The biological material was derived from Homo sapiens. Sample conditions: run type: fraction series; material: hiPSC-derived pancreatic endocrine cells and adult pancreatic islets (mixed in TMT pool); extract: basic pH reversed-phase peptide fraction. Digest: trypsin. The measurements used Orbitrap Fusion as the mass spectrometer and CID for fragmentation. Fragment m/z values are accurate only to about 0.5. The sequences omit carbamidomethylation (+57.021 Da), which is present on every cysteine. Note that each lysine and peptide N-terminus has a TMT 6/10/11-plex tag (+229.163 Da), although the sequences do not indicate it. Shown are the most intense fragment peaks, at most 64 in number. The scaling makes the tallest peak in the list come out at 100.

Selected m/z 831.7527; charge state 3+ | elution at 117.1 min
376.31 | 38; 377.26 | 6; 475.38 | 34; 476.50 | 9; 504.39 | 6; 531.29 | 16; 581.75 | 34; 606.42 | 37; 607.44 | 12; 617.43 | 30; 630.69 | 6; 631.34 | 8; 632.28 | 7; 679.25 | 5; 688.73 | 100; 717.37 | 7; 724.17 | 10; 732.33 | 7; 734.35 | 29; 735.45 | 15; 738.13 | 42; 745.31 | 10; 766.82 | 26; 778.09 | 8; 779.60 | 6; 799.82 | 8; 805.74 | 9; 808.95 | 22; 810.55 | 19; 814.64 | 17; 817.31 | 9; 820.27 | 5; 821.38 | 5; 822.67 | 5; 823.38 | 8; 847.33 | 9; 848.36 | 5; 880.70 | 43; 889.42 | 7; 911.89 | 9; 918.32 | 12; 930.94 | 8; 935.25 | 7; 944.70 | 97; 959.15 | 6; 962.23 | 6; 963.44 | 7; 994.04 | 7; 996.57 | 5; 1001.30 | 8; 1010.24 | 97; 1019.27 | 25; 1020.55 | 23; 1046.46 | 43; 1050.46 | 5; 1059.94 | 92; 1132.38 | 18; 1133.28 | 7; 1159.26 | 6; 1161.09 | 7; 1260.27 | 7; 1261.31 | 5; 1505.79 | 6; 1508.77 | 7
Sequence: HSNEFDSDVDVGDLQMVK
Probability correct: 0.99
Mods: only the fixed ones
Share of listed intensity explained: 71%
Observed mass: 2492.236 Da
Annotated peaks:
376.31	y1
377.26	y1 isotope
475.38	y2
476.50	y2 isotope
581.75	b8^2+
606.42	y3
607.44	y3 isotope
617.43	y9^2+
630.69	b9^2+
688.73	b10^2+
717.37	y4-NH3
724.17	y11^2+
734.35	y4
735.45	y4 isotope
738.13	b11^2+
766.82	b12^2+
880.70	b14^2+
944.70	b15^2+
963.44	y15^2+
1001.30	b16-H2O^2+ or b16-NH3^2+
1010.24	b16^2+
1020.55	y16^2+
1046.46	b7
1050.46	b17-H2O^2+
1059.94	b17^2+